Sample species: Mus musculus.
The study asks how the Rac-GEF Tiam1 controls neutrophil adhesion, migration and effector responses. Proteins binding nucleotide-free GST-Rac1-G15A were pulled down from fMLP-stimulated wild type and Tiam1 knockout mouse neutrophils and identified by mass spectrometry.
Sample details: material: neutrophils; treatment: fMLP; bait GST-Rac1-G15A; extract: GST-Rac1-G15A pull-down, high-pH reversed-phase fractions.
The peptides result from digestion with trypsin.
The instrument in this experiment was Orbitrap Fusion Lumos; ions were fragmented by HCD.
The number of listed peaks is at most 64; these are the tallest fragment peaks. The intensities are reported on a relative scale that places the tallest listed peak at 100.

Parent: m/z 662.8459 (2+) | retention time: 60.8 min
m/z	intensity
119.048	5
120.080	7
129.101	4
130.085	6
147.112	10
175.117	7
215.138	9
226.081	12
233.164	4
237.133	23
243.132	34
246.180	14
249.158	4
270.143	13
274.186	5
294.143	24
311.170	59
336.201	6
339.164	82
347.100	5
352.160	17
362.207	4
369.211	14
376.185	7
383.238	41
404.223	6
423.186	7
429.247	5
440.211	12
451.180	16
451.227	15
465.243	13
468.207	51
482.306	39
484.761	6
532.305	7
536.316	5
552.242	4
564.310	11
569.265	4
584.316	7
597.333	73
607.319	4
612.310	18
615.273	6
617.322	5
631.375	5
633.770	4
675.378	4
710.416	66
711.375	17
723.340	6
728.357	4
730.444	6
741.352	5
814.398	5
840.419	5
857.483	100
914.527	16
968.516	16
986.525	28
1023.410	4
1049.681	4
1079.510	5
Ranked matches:
  (-18.01)-ENLEFIDVHVK	fair
Precursor neutral mass: 1323.677 Da
Fragment assignments: 120.08 (F immonium), 129.10 (y1-18), 130.09 (y1-17), 147.11 (y1), 215.14 (internal-LE-28), 226.08 (b2), 237.13 (internal-VH), 243.13 (internal-LE), 246.18 (y2), 311.17 (a3), 336.20 (internal-VHV), 339.16 (b3), 352.16 (internal-DVH), 376.19 (internal-FID), 383.24 (y3), 429.25 (y7^2), 440.21 (a4), 451.18 (b4-17), 451.23 (internal-DVHV), 465.24 (internal-IDVH), 468.21 (b4), 482.31 (y4), 484.76 (y8-18^2), 597.33 (y5), 615.27 (b5), 710.42 (y6), 728.36 (b6), 857.48 (y7), 968.52 (y8-18), 986.53 (y8), 1079.51 (b9)